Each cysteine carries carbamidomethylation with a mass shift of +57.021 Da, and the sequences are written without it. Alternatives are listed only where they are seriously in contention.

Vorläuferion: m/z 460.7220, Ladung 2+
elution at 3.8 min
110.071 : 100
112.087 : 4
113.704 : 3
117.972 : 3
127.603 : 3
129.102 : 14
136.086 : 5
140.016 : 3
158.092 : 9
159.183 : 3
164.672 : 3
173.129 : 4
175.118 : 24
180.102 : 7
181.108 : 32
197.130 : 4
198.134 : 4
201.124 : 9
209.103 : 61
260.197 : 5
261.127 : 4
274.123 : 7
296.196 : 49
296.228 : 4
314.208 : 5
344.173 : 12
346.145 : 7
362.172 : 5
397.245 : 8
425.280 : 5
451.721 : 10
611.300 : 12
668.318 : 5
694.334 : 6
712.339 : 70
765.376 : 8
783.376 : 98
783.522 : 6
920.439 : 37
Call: HATYSWR
Assignment confidence: 0.98
Alternatives: n/a
Theoretical neutral mass: 919.4300 Da
Mass error: -0.7 ppm
Share of listed intensity explained: 70%
Bond coverage: 3 of 6
Measured neutral mass: 919.429 Da
Stretches of unproven order: T3-W6
Peak labels: [(110.071, "imm(H)"), (783.376, "y6"), (712.339, "y5"), (209.103, "b2"), (920.439, "precursor"), (181.108, "a2"), (175.118, "y1"), (344.173, "y2-NH3"), (451.721, "precursor-H2O++"), (158.092, "y1-NH3"), (694.334, "y5-H2O"), (112.087, "imm(R-NH3)")]

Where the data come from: Digestion of the proteins employed trypsin. The peptides were measured on Orbitrap Fusion Lumos.